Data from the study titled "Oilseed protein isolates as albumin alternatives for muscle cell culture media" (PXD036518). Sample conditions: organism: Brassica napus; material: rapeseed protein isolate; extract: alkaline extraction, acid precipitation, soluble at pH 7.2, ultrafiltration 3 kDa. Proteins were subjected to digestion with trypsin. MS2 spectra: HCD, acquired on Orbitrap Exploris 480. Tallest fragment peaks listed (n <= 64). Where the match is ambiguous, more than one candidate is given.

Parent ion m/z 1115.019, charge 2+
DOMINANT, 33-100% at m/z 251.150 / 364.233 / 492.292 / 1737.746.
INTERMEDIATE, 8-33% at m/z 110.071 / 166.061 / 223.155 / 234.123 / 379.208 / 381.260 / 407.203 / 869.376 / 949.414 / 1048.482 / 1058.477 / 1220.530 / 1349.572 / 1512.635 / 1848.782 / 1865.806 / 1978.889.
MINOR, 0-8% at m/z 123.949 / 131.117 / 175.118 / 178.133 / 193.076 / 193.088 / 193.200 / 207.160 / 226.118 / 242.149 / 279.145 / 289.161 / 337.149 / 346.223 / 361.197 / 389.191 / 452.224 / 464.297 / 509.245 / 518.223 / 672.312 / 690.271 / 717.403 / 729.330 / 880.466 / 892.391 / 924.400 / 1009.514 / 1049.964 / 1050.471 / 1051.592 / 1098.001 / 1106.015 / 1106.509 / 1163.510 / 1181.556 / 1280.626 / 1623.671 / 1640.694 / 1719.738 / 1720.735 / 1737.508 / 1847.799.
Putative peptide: IHLQPQYEGDVGYGYGYGGR
Probability: 99%
Competing matches: none
Elemental formula: C101H141N27O31
Matched intensity: 85%
Bond coverage: 18 of 19
Matched peaks: 175.118 y1, 289.161 y3, 452.224 y4, 509.245 y5, 672.312 y6, 729.330 y7, 892.391 y8, 949.414 y9, 1048.482 y10, 1163.510 y11, 1220.530 y12, 1349.572 y13, 1512.635 y14, 1640.694 y15, 1737.746 y16, 869.376 y16++, 1865.806 y17, 1978.889 y18, 1058.477 y19++, 251.150 b2, 364.233 b3, 492.292 b4, 717.403 b6, 880.466 b7, 1009.514 b8, 1181.556 b10, 1280.626 b11, 1623.671 y15-NH3, 1719.738 y16-H2O, 1847.799 y17-H2O, 1848.782 y17-NH3, 924.400 y17-H2O++, 1049.964 y19-NH3++, 346.223 b3-H2O, 223.155 a2, 464.297 a4, 1106.015 p-H2O++, 1106.509 p-NH3++, 226.118 internal QP, 242.149 internal LQ, 379.208 internal HLQ, 518.223 internal PQYE, 690.271 internal PQYEGD, 110.071 imm(H), 1050.471 y19-NH3++ iso1, 1720.735 y16-H2O iso1